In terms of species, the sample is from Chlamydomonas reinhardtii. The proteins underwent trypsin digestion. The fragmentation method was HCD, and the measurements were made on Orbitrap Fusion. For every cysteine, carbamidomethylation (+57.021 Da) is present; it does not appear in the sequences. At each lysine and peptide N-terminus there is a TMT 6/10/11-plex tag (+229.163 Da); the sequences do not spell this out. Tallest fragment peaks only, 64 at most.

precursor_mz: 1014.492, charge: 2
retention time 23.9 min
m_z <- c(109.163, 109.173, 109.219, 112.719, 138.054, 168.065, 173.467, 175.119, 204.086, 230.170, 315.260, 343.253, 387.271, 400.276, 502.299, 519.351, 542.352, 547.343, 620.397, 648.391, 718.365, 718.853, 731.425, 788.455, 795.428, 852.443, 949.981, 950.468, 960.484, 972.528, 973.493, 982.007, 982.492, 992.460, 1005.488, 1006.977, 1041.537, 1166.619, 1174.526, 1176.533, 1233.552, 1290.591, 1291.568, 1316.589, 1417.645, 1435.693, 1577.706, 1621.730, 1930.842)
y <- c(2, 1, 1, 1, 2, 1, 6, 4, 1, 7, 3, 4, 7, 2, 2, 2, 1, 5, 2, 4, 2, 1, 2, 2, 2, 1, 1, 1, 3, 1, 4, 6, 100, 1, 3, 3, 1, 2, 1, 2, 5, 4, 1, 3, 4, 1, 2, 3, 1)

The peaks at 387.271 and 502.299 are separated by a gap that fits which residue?
The spacing of 115.028 matches aspartate (D), whose residue mass is 115.027.

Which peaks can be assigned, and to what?
175.119 (y1 +R), 387.271 (y3 +VL), 502.299 (y4 +D), 718.365 (y6 +SE), 1176.533 (y10), 1233.552 (y11 +G), 343.253 (b1 +L), 400.276 (b2 +G), 547.343 (b3 +F), 648.391 (b4 +T), 795.428 (b5 +M(ox)), 852.443 (b6 +G), 1316.589 (y12-CH4SO), 1417.645 (y13-CH4SO), 1621.730 (y15-CH4SO), 731.425 (b5-CH4SO), 788.455 (b6-CH4SO), 1577.706 (b13-CH4SO), 315.260 (a1), 519.351 (a3), 620.397 (a4), 982.492 (parent-CH4SO^2), 1005.488 (parent-H2O^2), 230.170 (intact tag)

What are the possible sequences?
{"LGFTM(ox)GPSCNSEDVLR": "99%"}

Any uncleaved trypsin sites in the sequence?
Count: 0.

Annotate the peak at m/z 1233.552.
Assignment for m/z 1233.552: y11, i.e. the last 11 residues (GPSCNSEDVLR), charge 1+.

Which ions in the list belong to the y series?
y1, y3, y4, y6, y10 and y11.

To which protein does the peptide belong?
Pyruvate kinase (CHLRE_05g234700v5, A0A2K3DST4), residues 1814 to 1829.